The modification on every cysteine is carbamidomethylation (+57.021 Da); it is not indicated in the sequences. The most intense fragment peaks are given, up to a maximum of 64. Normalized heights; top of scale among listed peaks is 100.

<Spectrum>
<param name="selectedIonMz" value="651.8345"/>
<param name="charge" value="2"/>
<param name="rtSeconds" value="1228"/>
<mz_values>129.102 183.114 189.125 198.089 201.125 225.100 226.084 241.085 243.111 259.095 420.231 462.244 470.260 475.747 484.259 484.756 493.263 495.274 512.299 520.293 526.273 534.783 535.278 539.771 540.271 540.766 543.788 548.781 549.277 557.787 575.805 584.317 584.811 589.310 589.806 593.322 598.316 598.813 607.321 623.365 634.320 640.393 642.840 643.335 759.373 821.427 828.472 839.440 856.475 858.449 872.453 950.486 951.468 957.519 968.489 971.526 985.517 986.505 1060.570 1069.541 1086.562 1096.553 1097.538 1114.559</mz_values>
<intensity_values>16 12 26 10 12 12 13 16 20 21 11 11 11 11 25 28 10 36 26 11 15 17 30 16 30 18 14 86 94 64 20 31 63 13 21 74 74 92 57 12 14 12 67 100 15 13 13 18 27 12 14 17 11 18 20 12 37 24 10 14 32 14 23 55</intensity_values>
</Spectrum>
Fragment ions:
189.13 → y2
1060.57 → y9
243.11 → b2
512.30 → b4
640.39 → b5
856.48 → b7
985.52 → b8
493.26 → b8²⁺
1114.56 → b9
557.79 → b9²⁺
607.32 → b10²⁺
225.10 → b2-H2O
226.08 → b2-NH3
495.27 → b4-NH3
623.37 → b5-NH3
839.44 → b7-NH3
420.23 → b7-NH3²⁺
968.49 → b8-NH3
484.26 → b8-H2O²⁺
484.76 → b8-NH3²⁺
1096.55 → b9-H2O
1097.54 → b9-NH3
548.78 → b9-H2O²⁺
549.28 → b9-NH3²⁺
598.32 → b10-H2O²⁺
598.81 → b10-NH3²⁺
828.47 → a7
957.52 → a8
1086.56 → a9
642.84 → p-H2O²⁺
643.34 → p-NH3²⁺
241.09 → int EE-H2O
259.10 → int EE
Best candidate: QNLRKSEEEVA (prob. 99%)
Modified residues: none
Formula: C53H91N17O21
Bonds covered: 7 of 10
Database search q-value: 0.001
Source protein: Lactotransferrin (LTF, P02788)
Organism: Homo sapiens
Order not fixed by the main ion series: Q1-N2, L3-R4, S6-E7

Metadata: Derived from Homo sapiens. The peptides were analyzed without enzymatic digestion. Data were collected with HCD fragmentation on Orbitrap Eclipse.